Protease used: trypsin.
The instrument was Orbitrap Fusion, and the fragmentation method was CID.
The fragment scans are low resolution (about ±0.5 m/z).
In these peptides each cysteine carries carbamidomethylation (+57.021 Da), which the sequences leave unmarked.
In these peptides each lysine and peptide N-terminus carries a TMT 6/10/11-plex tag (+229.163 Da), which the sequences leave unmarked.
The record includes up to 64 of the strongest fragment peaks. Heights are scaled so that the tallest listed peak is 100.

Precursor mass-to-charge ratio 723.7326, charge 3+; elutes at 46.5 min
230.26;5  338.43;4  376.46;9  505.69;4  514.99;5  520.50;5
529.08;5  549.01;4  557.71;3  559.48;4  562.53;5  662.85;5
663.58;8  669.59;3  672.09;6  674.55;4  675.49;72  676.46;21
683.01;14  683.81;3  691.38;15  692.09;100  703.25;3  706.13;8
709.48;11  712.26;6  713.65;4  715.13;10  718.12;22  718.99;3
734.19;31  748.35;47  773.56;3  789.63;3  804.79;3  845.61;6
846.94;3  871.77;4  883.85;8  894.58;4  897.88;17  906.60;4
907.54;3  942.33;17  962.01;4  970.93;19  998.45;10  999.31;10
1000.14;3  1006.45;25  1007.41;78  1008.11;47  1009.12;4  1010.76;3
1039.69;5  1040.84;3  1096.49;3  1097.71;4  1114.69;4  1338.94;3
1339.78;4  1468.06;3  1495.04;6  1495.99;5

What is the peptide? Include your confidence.
GPSGFRGPAGPNGIP(+15.99)GEK (good)

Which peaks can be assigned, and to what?
y1 (376.46), y3 (562.53), b12^2+ (662.85), y4 or b5 (675.49), b13^2+ (691.38), prec-H2O^3+ (718.12), y13^2+ or b14^2+ (748.35), b15^2+ (804.79), y6 (845.61), b17^2+ (897.88), y17^2+ (942.33), y12 (1338.94)

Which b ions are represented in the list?
b12, b13, b15 and b17.

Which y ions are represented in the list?
y1, y3, y6, y12 and y17.

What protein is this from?
Collagen alpha-1(III) chain (Col3a1, P08121), residues 485 to 502.